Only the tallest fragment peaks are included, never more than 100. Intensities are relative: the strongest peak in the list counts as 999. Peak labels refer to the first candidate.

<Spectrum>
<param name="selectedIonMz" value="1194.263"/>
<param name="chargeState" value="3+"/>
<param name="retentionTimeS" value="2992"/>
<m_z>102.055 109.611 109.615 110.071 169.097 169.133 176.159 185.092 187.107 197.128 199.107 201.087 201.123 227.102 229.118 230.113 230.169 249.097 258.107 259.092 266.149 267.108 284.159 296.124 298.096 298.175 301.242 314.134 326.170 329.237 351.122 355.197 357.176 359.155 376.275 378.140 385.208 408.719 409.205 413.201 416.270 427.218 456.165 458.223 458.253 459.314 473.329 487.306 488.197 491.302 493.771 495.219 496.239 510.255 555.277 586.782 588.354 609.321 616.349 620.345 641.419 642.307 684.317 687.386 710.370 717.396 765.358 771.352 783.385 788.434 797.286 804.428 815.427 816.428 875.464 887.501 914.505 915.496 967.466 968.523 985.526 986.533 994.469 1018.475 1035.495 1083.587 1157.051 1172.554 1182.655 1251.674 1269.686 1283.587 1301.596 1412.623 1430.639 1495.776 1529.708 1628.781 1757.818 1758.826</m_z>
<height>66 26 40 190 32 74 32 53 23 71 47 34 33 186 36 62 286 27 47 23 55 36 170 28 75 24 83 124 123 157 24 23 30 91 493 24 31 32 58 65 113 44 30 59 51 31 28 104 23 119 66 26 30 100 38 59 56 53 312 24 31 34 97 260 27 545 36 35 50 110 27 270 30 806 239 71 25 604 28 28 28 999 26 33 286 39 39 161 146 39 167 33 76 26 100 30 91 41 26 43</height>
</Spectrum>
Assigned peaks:
- y1 +K(tmt), 376.275
- y2 +D, 491.302
- y3 +E, 620.345
- y4 +P, 717.396
- y5 +S, 804.428
- y6 +A, 875.464
- y7 +C(cam), 1035.495
- y8 +H, 1172.554
- y8^2, 586.782
- y9 +E, 1301.596
- y10 +E, 1430.639
- y11 +V, 1529.708
- y11^2, 765.358
- y12 +V, 1628.781
- y13 +E, 1757.818
- b1 +(tmt)-V, 329.237
- b2 +S, 416.270
- b3 +A, 487.306
- b4 +E, 616.349
- b5 +A, 687.386
- b6 +E, 816.428
- b7 +V, 915.496
- b8 +A, 986.533
- b9 +P, 1083.587
- b10 +V, 1182.655
- b11 +S, 1269.686
- b13 +PE, 1495.776
- y7-NH3, 1018.475
- y9-H2O, 1283.587
- y10-H2O, 1412.623
- b8-H2O, 968.523
- b11-H2O, 1251.674
- a1, 301.242
- a3, 459.314
- a4, 588.354
- a6, 788.434
- a7, 887.501
- internal AP, 169.097
- internal PV-CO, 169.133
- internal SP, 185.092
- internal VS, 187.107
- internal PV, 197.128
- internal PE-CO, 199.107
- internal AE, 201.087
- internal VT, 201.123
- internal PE, 227.102
- internal EV, 229.118
- internal TQ, 230.113
- internal EH-H2O, 249.097
- internal QE, 258.107
- internal EE, 259.092
- internal PVS-H2O, 266.149
- internal EH, 267.108
- internal PVS, 284.159
- internal SPE-H2O, 296.124
- internal HC(cam), 298.096
- internal SPE, 314.134
- internal PEV, 326.170
- internal APVS, 355.197
- internal QEV, 357.176
- internal TQE, 359.155
- internal VSPE, 413.201
- internal PEVT, 427.218
- internal HC(cam)AS, 456.165
- internal EVTQ, 458.223
- internal VEEH, 495.219
- internal PVSPE, 510.255
- internal PEVTQ, 555.277
- internal PVSPEV, 609.321
- internal PEVTQE, 684.317
- imm(E), 102.055
- imm(H), 110.071
- cleaved tag, 230.169
- y13 iso1, 1758.826
Proposed peptides:
* (tmt)-VSAEAEVAPVSPEVTQEVVEEHC(cam)ASPEDK(tmt), almost certain, 99%
Chemical formula: C147[13C]8H248N36[15N]2O56S; Monoisotopic mass: 3579.7656 Da; Intensity explained: 92%; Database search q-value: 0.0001; Protein: Microtubule-associated protein 1B (MAP1B, P46821); Location: 1288-1316; Protein's organism: Homo sapiens; Precursor neutral mass: 3579.767 Da; Order not fixed by the main ion series: P12-E13, V14-Q16

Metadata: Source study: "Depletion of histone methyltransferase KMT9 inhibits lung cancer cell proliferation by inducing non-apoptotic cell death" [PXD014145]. The sample was sourced from Homo sapiens. The sample: strain: A549; material: cells; time: 3 days after transfection; medium: DMEM with 10% fetal calf serum; mixed conditions: siControl and siKMT9alpha knock-down, 4 replicates each. The digestion used trypsin. Note that the data were acquired on Q Exactive with HCD fragmentation.